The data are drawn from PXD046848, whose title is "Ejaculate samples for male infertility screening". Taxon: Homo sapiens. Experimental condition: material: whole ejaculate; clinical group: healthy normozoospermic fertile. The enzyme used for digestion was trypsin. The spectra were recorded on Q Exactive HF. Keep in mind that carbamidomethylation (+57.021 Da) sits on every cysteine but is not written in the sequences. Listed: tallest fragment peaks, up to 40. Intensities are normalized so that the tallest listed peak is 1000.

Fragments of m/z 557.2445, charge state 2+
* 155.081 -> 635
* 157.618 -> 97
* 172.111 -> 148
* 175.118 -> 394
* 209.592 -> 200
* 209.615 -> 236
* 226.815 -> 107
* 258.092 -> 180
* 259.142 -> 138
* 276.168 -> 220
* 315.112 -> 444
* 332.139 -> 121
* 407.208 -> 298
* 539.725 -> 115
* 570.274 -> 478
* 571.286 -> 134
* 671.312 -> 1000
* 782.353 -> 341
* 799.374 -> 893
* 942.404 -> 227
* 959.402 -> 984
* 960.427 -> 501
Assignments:
ion	m/z
b2	155.081
y1	175.118
int. PC	258.092
y2-17	259.142
y2	276.168
b3	315.112
y3	407.208
y4	570.274
y5	671.312
y6-17	782.353
y6	799.374
y7	959.402
First choice: GPCQTYMTR [very strong]
Theoretical neutral mass: 1112.4743 Da
Precursor mass error: +0.1 ppm
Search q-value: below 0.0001
Protein's organism: Homo sapiens
Measured neutral mass: 1112.474 Da
Order not fixed by the main ion series: G1-P2